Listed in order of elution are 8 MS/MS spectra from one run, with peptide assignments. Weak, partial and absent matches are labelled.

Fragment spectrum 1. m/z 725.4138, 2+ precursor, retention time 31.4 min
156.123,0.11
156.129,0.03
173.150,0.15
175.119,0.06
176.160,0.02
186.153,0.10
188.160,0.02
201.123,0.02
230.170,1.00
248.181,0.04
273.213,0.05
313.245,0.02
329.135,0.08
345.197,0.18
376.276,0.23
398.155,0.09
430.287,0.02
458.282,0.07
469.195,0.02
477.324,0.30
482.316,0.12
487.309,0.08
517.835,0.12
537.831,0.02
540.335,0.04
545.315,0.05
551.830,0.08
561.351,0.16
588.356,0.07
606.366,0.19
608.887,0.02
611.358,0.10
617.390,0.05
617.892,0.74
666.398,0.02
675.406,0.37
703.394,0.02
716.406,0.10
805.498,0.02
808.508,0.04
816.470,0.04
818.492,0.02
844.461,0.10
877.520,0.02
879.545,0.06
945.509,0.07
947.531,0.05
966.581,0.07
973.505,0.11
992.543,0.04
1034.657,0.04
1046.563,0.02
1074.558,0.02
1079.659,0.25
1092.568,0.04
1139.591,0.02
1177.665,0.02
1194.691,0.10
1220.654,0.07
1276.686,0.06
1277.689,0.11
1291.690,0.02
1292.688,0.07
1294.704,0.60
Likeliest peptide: [+229.1629]-DLSAK[+100.0160]ETK[+229.1629] [good, 90%]
PTMs: a TMT 6/10/11-plex tag on the N-terminus, succinylation on K5 and a TMT 6/10/11-plex tag on K8
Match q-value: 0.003
Observed mass: 1448.813 Da
Residues the ladder does not order: A4-K5
Ions assigned:
156.123,0.11 unassigned
156.129,0.03 unassigned
173.150,0.15 unassigned
175.119,0.06 unassigned
176.160,0.02 unassigned
186.153,0.10 unassigned
188.160,0.02 unassigned
201.123,0.02 unassigned
230.170,1.00 intact tag
248.181,0.04 unassigned
273.213,0.05 unassigned
313.245,0.02 unassigned
329.135,0.08 unassigned
345.197,0.18 b1
376.276,0.23 y1
398.155,0.09 unassigned
430.287,0.02 a2
458.282,0.07 b2
469.195,0.02 unassigned
477.324,0.30 y2
482.316,0.12 unassigned
487.309,0.08 unassigned
517.835,0.12 unassigned
537.831,0.02 unassigned
540.335,0.04 unassigned
545.315,0.05 b3
551.830,0.08 unassigned
561.351,0.16 unassigned
588.356,0.07 y3-H2O
606.366,0.19 y3
608.887,0.02 unassigned
611.358,0.10 unassigned
617.390,0.05 unassigned
617.892,0.74 unassigned
666.398,0.02 unassigned
675.406,0.37 unassigned
703.394,0.02 unassigned
716.406,0.10 p-H2O++
805.498,0.02 unassigned
808.508,0.04 unassigned
816.470,0.04 y4-H2O
818.492,0.02 unassigned
844.461,0.10 b5
877.520,0.02 unassigned
879.545,0.06 unassigned
945.509,0.07 a6
947.531,0.05 unassigned
966.581,0.07 unassigned
973.505,0.11 b6
992.543,0.04 y6
1034.657,0.04 unassigned
1046.563,0.02 a7
1074.558,0.02 b7
1079.659,0.25 unassigned
1092.568,0.04 unassigned
1139.591,0.02 unassigned
1177.665,0.02 unassigned
1194.691,0.10 unassigned
1220.654,0.07 unassigned
1276.686,0.06 unassigned
1277.689,0.11 unassigned
1291.690,0.02 unassigned
1292.688,0.07 unassigned
1294.704,0.60 unassigned

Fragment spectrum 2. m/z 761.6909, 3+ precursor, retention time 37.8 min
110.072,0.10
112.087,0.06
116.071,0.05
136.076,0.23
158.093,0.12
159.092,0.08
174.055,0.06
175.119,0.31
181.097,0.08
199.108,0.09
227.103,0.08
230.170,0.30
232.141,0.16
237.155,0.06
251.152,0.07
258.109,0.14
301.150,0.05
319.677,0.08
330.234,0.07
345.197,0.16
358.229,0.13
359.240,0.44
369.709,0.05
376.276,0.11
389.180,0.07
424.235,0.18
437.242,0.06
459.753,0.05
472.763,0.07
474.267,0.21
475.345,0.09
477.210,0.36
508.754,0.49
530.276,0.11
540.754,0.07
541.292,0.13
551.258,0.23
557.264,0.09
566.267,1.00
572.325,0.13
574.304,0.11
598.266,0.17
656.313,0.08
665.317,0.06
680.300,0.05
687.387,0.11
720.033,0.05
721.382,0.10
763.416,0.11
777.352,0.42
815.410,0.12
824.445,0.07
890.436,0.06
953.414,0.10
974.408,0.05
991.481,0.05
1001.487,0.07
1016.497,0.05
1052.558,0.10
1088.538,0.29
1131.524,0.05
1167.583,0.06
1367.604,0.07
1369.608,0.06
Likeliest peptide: [+229.1629]-DRGPM[+15.9949]YDDPTLPEGW[+31.9898]TR [fair, 75%]; else [+229.1629]-DRGP[+15.9949]MYDDPTLPEGW[+31.9898]TR [speculative, 10%]; else none of these [speculative, 15%]
Observed mass: 2282.051 Da
Ions assigned under the best match:
110.072,0.10 unassigned
112.087,0.06 imm(R-NH3)
116.071,0.05 unassigned
136.076,0.23 imm(Y)
158.093,0.12 y1-NH3
159.092,0.08 imm(W)
174.055,0.06 unassigned
175.119,0.31 y1
181.097,0.08 unassigned
199.108,0.09 unassigned
227.103,0.08 unassigned
230.170,0.30 intact tag
232.141,0.16 unassigned
237.155,0.06 unassigned
251.152,0.07 b2++
258.109,0.14 unassigned
301.150,0.05 unassigned
319.677,0.08 b4-NH3++
330.234,0.07 unassigned
345.197,0.16 b1
358.229,0.13 unassigned
359.240,0.44 unassigned
369.709,0.05 unassigned
376.276,0.11 unassigned
389.180,0.07 y6++
424.235,0.18 unassigned
437.242,0.06 unassigned
459.753,0.05 unassigned
472.763,0.07 unassigned
474.267,0.21 unassigned
475.345,0.09 unassigned
477.210,0.36 y3-NH3
508.754,0.49 unassigned
530.276,0.11 unassigned
540.754,0.07 b7++
541.292,0.13 b3-NH3
551.258,0.23 y4
557.264,0.09 unassigned
566.267,1.00 unassigned
572.325,0.13 unassigned
574.304,0.11 unassigned
598.266,0.17 b8++
656.313,0.08 unassigned
665.317,0.06 unassigned
680.300,0.05 y5
687.387,0.11 unassigned
720.033,0.05 unassigned
721.382,0.10 unassigned
763.416,0.11 unassigned
777.352,0.42 y6
815.410,0.12 unassigned
824.445,0.07 unassigned
890.436,0.06 y7
953.414,0.10 unassigned
974.408,0.05 unassigned
991.481,0.05 y8
1001.487,0.07 unassigned
1016.497,0.05 b7-CH4SO
1052.558,0.10 unassigned
1088.538,0.29 y9
1131.524,0.05 b8-CH4SO
1167.583,0.06 unassigned
1367.604,0.07 unassigned
1369.608,0.06 unassigned

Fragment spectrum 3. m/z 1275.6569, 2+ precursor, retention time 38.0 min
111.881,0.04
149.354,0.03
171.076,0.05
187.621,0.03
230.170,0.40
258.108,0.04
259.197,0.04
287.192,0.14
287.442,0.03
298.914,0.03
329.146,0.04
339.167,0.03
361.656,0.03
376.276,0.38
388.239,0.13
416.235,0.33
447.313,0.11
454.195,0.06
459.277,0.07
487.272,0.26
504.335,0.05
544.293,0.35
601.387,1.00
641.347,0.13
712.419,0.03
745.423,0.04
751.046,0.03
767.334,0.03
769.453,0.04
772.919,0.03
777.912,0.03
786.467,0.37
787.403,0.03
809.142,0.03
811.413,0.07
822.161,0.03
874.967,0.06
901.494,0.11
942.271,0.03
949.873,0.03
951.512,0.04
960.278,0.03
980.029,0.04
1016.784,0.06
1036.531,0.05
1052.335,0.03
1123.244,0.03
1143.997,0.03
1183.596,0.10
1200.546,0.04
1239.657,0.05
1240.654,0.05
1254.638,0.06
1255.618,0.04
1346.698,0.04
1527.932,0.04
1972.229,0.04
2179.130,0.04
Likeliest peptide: [+229.1629]-GEAGPP[+15.9949]GPAGFAGPP[+15.9949]GADGQPGAK[+229.1629] [fair, 70%]; else none of these [speculative, 30%]
Observed mass: 2549.299 Da
Ions assigned:
111.881,0.04 unassigned
149.354,0.03 unassigned
171.076,0.05 P[+15.9949]G internal
187.621,0.03 unassigned
230.170,0.40 intact tag
258.108,0.04 EAG internal
259.197,0.04 a1
287.192,0.14 b1
287.442,0.03 unassigned
298.914,0.03 unassigned
329.146,0.04 unassigned
339.167,0.03 AGPP[+15.9949] internal
361.656,0.03 unassigned
376.276,0.38 y1
388.239,0.13 a2
416.235,0.33 b2
447.313,0.11 y2
454.195,0.06 PP[+15.9949]GAD internal
459.277,0.07 a3
487.272,0.26 b3
504.335,0.05 y3
544.293,0.35 b4
601.387,1.00 y4
641.347,0.13 b5
712.419,0.03 y5-NH3
745.423,0.04 unassigned
751.046,0.03 unassigned
767.334,0.03 unassigned
769.453,0.04 unassigned
772.919,0.03 unassigned
777.912,0.03 unassigned
786.467,0.37 y6
787.403,0.03 unassigned
809.142,0.03 unassigned
811.413,0.07 b7
822.161,0.03 unassigned
874.967,0.06 unassigned
901.494,0.11 y7
942.271,0.03 unassigned
949.873,0.03 unassigned
951.512,0.04 unassigned
960.278,0.03 unassigned
980.029,0.04 unassigned
1016.784,0.06 unassigned
1036.531,0.05 b10
1052.335,0.03 unassigned
1123.244,0.03 unassigned
1143.997,0.03 unassigned
1183.596,0.10 b11
1200.546,0.04 unassigned
1239.657,0.05 y11
1240.654,0.05 y11 M+1
1254.638,0.06 b12
1255.618,0.04 unassigned
1346.698,0.04 unassigned
1527.932,0.04 unassigned
1972.229,0.04 unassigned
2179.130,0.04 unassigned

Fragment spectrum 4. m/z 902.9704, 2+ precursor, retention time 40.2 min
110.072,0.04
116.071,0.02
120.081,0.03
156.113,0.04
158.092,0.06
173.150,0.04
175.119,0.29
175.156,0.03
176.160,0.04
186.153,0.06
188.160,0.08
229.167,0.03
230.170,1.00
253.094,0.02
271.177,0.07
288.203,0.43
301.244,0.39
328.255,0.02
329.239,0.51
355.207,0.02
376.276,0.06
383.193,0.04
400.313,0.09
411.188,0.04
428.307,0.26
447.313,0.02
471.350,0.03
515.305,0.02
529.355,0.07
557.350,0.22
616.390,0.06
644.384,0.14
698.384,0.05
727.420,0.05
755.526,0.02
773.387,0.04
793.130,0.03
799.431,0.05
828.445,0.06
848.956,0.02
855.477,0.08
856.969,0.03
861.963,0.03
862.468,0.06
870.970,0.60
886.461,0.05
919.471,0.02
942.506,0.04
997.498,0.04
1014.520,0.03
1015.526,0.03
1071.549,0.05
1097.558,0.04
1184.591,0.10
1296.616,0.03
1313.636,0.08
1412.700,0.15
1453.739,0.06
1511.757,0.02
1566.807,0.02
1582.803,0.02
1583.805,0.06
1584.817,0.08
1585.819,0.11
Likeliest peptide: [+229.1629]-VVESM[+15.9949]QSTLD[-18.0106]AEIR [fair, 75%]; else [+229.1629]-VVESM[+15.9949]QSTLDAE[-18.0106]IR [speculative, 10%]; else none of these [speculative, 15%]
Observed mass: 1803.926 Da
Ions assigned under the best match:
110.072,0.04 unassigned
116.071,0.02 unassigned
120.081,0.03 unassigned
156.113,0.04 unassigned
158.092,0.06 y1-NH3
173.150,0.04 unassigned
175.119,0.29 y1
175.156,0.03 unassigned
176.160,0.04 unassigned
186.153,0.06 unassigned
188.160,0.08 unassigned
229.167,0.03 unassigned
230.170,1.00 intact tag
253.094,0.02 unassigned
271.177,0.07 y2-NH3
288.203,0.43 y2
301.244,0.39 a1
328.255,0.02 unassigned
329.239,0.51 b1
355.207,0.02 unassigned
376.276,0.06 unassigned
383.193,0.04 TLD[-18.0106]A internal
400.313,0.09 a2
411.188,0.04 LD[-18.0106]AE internal
428.307,0.26 b2
447.313,0.02 unassigned
471.350,0.03 unassigned
515.305,0.02 unassigned
529.355,0.07 a3
557.350,0.22 b3
616.390,0.06 a4
644.384,0.14 b4
698.384,0.05 y6
727.420,0.05 b5-CH4SO
755.526,0.02 unassigned
773.387,0.04 unassigned
793.130,0.03 unassigned
799.431,0.05 y7
828.445,0.06 unassigned
848.956,0.02 unassigned
855.477,0.08 b6-CH4SO
856.969,0.03 unassigned
861.963,0.03 unassigned
862.468,0.06 unassigned
870.970,0.60 p-CH4SO++
886.461,0.05 y8
919.471,0.02 b6
942.506,0.04 b7-CH4SO
997.498,0.04 y9-NH3
1014.520,0.03 y9
1015.526,0.03 y9 M+1
1071.549,0.05 unassigned
1097.558,0.04 y10-CH4SO
1184.591,0.10 y11-CH4SO
1296.616,0.03 unassigned
1313.636,0.08 y12-CH4SO
1412.700,0.15 y13-CH4SO
1453.739,0.06 b12-CH4SO
1511.757,0.02 unassigned
1566.807,0.02 unassigned
1582.803,0.02 unassigned
1583.805,0.06 unassigned
1584.817,0.08 unassigned
1585.819,0.11 unassigned

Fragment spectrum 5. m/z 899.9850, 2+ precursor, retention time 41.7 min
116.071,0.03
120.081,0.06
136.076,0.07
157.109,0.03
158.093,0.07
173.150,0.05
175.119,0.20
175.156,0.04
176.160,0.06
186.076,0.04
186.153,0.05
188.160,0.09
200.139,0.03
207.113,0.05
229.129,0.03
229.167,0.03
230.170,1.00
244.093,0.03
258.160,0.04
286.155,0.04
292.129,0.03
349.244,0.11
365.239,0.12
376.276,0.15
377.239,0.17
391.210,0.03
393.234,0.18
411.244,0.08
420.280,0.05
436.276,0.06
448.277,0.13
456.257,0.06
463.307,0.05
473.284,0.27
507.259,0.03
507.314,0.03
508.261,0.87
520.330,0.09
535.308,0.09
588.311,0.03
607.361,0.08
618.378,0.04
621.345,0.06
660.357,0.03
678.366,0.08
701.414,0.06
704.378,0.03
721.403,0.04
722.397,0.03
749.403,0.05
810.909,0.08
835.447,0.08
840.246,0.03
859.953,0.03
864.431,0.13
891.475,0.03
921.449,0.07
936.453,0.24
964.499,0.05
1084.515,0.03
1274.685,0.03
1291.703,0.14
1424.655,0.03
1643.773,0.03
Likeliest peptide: [+229.1629]-YN[+0.9840]LTLENNSGSK[+229.1629] [firm, 99%]
PTMs: a TMT 6/10/11-plex tag on the N-terminus, deamidation on N2 and a TMT 6/10/11-plex tag on K12
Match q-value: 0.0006
Observed mass: 1797.955 Da
Residues the ladder does not order: none
Ions assigned:
116.071,0.03 unassigned
120.081,0.06 unassigned
136.076,0.07 imm(Y)
157.109,0.03 unassigned
158.093,0.07 unassigned
173.150,0.05 unassigned
175.119,0.20 unassigned
175.156,0.04 unassigned
176.160,0.06 unassigned
186.076,0.04 unassigned
186.153,0.05 unassigned
188.160,0.09 unassigned
200.139,0.03 unassigned
207.113,0.05 unassigned
229.129,0.03 unassigned
229.167,0.03 unassigned
230.170,1.00 intact tag
244.093,0.03 unassigned
258.160,0.04 unassigned
286.155,0.04 unassigned
292.129,0.03 unassigned
349.244,0.11 unassigned
365.239,0.12 a1
376.276,0.15 y1
377.239,0.17 unassigned
391.210,0.03 unassigned
393.234,0.18 b1
411.244,0.08 unassigned
420.280,0.05 unassigned
436.276,0.06 unassigned
448.277,0.13 unassigned
456.257,0.06 unassigned
463.307,0.05 y2
473.284,0.27 unassigned
507.259,0.03 unassigned
507.314,0.03 unassigned
508.261,0.87 b2
520.330,0.09 y3
535.308,0.09 unassigned
588.311,0.03 unassigned
607.361,0.08 y4
618.378,0.04 unassigned
621.345,0.06 b3
660.357,0.03 unassigned
678.366,0.08 unassigned
701.414,0.06 unassigned
704.378,0.03 b4-H2O
721.403,0.04 y5
722.397,0.03 b4
749.403,0.05 unassigned
810.909,0.08 unassigned
835.447,0.08 y6
840.246,0.03 unassigned
859.953,0.03 unassigned
864.431,0.13 unassigned
891.475,0.03 p-NH3++
921.449,0.07 unassigned
936.453,0.24 unassigned
964.499,0.05 y7
1084.515,0.03 unassigned
1274.685,0.03 y10-NH3
1291.703,0.14 y10
1424.655,0.03 unassigned
1643.773,0.03 unassigned

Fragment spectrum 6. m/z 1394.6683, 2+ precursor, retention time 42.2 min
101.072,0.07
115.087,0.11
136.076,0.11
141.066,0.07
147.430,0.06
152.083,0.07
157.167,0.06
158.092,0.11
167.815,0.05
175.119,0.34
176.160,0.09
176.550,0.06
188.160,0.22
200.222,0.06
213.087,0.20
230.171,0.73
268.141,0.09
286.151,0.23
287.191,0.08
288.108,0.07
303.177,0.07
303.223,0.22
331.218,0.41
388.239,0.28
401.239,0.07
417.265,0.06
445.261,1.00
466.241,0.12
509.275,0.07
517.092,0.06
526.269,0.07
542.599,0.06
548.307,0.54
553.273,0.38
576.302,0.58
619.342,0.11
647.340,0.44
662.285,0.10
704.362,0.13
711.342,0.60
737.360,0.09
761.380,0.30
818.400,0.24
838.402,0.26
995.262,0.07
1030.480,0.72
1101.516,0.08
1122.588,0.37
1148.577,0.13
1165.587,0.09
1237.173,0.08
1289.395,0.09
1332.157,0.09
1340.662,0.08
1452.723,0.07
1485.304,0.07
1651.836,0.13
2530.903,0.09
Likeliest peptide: [+229.1629]-TGGMAGGGPDALQ[+0.9840]TDGLRTM[+15.9949]TSYQR via the M+1 peak [good, 85%]; else [+229.1629]-TGGMAGGGPDALQTDGLRTM[+15.9949]TSYQR via the M+2 peak [speculative, 5%]
PTMs: a TMT 6/10/11-plex tag on the N-terminus, deamidation on Q13 and oxidation on M20
Observed mass: 2787.322 Da (M+1 peak)
Residues the ladder does not order: P9-D10, L12-T21
Ions assigned under the best match:
101.072,0.07 imm(Q)
115.087,0.11 unassigned
136.076,0.11 imm(Y)
141.066,0.07 unassigned
147.430,0.06 unassigned
152.083,0.07 unassigned
157.167,0.06 unassigned
158.092,0.11 y1-NH3
167.815,0.05 unassigned
175.119,0.34 y1
176.160,0.09 unassigned
176.550,0.06 unassigned
188.160,0.22 unassigned
200.222,0.06 unassigned
213.087,0.20 PD internal
230.171,0.73 intact tag
268.141,0.09 unassigned
286.151,0.23 y2-NH3
287.191,0.08 unassigned
288.108,0.07 unassigned
303.177,0.07 y2
303.223,0.22 a1
331.218,0.41 b1
388.239,0.28 b2
401.239,0.07 unassigned
417.265,0.06 a3
445.261,1.00 b3
466.241,0.12 y3
509.275,0.07 unassigned
517.092,0.06 unassigned
526.269,0.07 unassigned
542.599,0.06 unassigned
548.307,0.54 a4
553.273,0.38 y4
576.302,0.58 b4
619.342,0.11 a5
647.340,0.44 b5
662.285,0.10 unassigned
704.362,0.13 b6
711.342,0.60 unassigned
737.360,0.09 y6-CH4SO
761.380,0.30 b7
818.400,0.24 b8
838.402,0.26 y7-CH4SO
995.262,0.07 unassigned
1030.480,0.72 b10
1101.516,0.08 b11
1122.588,0.37 unassigned
1148.577,0.13 unassigned
1165.587,0.09 unassigned
1237.173,0.08 unassigned
1289.395,0.09 unassigned
1332.157,0.09 unassigned
1340.662,0.08 unassigned
1452.723,0.07 unassigned
1485.304,0.07 unassigned
1651.836,0.13 unassigned
2530.903,0.09 unassigned

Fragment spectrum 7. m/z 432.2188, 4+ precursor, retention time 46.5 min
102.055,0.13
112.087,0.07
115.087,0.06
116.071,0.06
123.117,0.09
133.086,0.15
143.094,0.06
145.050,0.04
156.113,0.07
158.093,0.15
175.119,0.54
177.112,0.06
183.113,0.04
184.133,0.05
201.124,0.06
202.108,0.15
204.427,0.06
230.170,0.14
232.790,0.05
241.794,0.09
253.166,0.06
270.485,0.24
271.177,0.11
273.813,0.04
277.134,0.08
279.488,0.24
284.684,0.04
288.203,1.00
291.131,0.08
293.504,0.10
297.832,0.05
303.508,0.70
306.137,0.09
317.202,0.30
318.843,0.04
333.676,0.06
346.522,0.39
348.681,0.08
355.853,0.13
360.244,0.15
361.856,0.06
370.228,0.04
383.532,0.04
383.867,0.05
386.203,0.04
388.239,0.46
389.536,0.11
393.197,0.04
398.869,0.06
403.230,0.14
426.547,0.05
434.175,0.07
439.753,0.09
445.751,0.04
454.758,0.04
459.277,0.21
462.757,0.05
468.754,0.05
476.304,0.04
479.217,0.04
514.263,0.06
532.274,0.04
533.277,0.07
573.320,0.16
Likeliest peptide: [+229.1629]-SAANLIVEEEDLR + a calcium ion in place of two protons (+37.947 Da) (site open) [good, 90%]
Observed mass: 1724.846 Da
Ions assigned:
102.055,0.13 imm(E)
112.087,0.07 imm(R-NH3)
115.087,0.06 unassigned
116.071,0.06 unassigned
123.117,0.09 unassigned
133.086,0.15 unassigned
143.094,0.06 unassigned
145.050,0.04 unassigned
156.113,0.07 unassigned
158.093,0.15 y1-NH3
175.119,0.54 y1
177.112,0.06 unassigned
183.113,0.04 unassigned
184.133,0.05 unassigned
201.124,0.06 unassigned
202.108,0.15 unassigned
204.427,0.06 unassigned
230.170,0.14 intact tag
232.790,0.05 unassigned
241.794,0.09 unassigned
253.166,0.06 unassigned
270.485,0.24 unassigned
271.177,0.11 y2-NH3
273.813,0.04 unassigned
277.134,0.08 unassigned
279.488,0.24 unassigned
284.684,0.04 unassigned
288.203,1.00 y2
291.131,0.08 unassigned
293.504,0.10 unassigned
297.832,0.05 unassigned
303.508,0.70 unassigned
306.137,0.09 unassigned
317.202,0.30 b1
318.843,0.04 unassigned
333.676,0.06 unassigned
346.522,0.39 unassigned
348.681,0.08 unassigned
355.853,0.13 unassigned
360.244,0.15 a2
361.856,0.06 unassigned
370.228,0.04 b2-H2O
383.532,0.04 unassigned
383.867,0.05 unassigned
386.203,0.04 y3-NH3
388.239,0.46 b2
389.536,0.11 unassigned
393.197,0.04 unassigned
398.869,0.06 unassigned
403.230,0.14 y3
426.547,0.05 unassigned
434.175,0.07 unassigned
439.753,0.09 unassigned
445.751,0.04 unassigned
454.758,0.04 unassigned
459.277,0.21 b3
462.757,0.05 unassigned
468.754,0.05 unassigned
476.304,0.04 unassigned
479.217,0.04 unassigned
514.263,0.06 y4-H2O
532.274,0.04 y4
533.277,0.07 unassigned
573.320,0.16 b4

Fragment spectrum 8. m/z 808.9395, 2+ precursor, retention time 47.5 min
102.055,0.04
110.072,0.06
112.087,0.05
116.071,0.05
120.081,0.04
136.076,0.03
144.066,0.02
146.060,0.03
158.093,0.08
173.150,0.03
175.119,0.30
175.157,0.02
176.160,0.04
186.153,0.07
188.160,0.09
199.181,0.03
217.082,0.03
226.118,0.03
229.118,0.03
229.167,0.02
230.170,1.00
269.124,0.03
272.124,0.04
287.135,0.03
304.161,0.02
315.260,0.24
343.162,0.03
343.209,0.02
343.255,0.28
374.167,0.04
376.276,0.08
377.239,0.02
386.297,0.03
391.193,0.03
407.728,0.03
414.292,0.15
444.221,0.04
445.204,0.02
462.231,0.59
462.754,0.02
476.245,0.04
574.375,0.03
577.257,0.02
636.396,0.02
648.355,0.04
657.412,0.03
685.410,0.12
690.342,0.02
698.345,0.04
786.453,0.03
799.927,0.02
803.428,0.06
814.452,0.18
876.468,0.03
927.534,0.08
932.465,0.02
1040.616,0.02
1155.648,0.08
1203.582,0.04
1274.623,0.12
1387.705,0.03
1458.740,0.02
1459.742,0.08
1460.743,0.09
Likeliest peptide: [+229.1629]-IAE[+14.0157]QELLDASER [good, 85%]; else none of these [speculative, 15%]
PTMs: a TMT 6/10/11-plex tag on the N-terminus and methylation on E3
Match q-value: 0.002
Observed mass: 1615.864 Da
Residues the ladder does not order: E3-Q4
Ions assigned:
102.055,0.04 imm(E)
110.072,0.06 unassigned
112.087,0.05 imm(R-NH3)
116.071,0.05 unassigned
120.081,0.04 unassigned
136.076,0.03 unassigned
144.066,0.02 unassigned
146.060,0.03 unassigned
158.093,0.08 y1-NH3
173.150,0.03 unassigned
175.119,0.30 y1
175.157,0.02 unassigned
176.160,0.04 unassigned
186.153,0.07 unassigned
188.160,0.09 unassigned
199.181,0.03 unassigned
217.082,0.03 SE internal
226.118,0.03 unassigned
229.118,0.03 LD internal
229.167,0.02 unassigned
230.170,1.00 intact tag
269.124,0.03 unassigned
272.124,0.04 E[+14.0157]Q internal
287.135,0.03 y2-NH3
304.161,0.02 y2
315.260,0.24 a1
343.162,0.03 AE[+14.0157]Q internal
343.209,0.02 unassigned
343.255,0.28 b1
374.167,0.04 y3-NH3
376.276,0.08 unassigned
377.239,0.02 unassigned
386.297,0.03 a2
391.193,0.03 y3
407.728,0.03 unassigned
414.292,0.15 b2
444.221,0.04 y4-H2O
445.204,0.02 y4-NH3
462.231,0.59 y4
462.754,0.02 unassigned
476.245,0.04 unassigned
574.375,0.03 unassigned
577.257,0.02 y5
636.396,0.02 unassigned
648.355,0.04 unassigned
657.412,0.03 a4
685.410,0.12 b4
690.342,0.02 y6
698.345,0.04 unassigned
786.453,0.03 a5
799.927,0.02 p-H2O++
803.428,0.06 y7
814.452,0.18 b5
876.468,0.03 unassigned
927.534,0.08 b6
932.465,0.02 y8
1040.616,0.02 b7
1155.648,0.08 b8
1203.582,0.04 y10
1274.623,0.12 y11
1387.705,0.03 unassigned
1458.740,0.02 unassigned
1459.742,0.08 unassigned
1460.743,0.09 unassigned

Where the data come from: The sample comes from Mus musculus. The sample: strain: C57BL/6 background; material: tibialis anterior muscle; health: mixed: healthy and Duchenne muscular dystrophy models; multiplexed genotypes: wild type, mdx, mdx52 (3 mice each); fraction: IEF fraction 23. The protease here was trypsin. Setup: Q Exactive, HCD.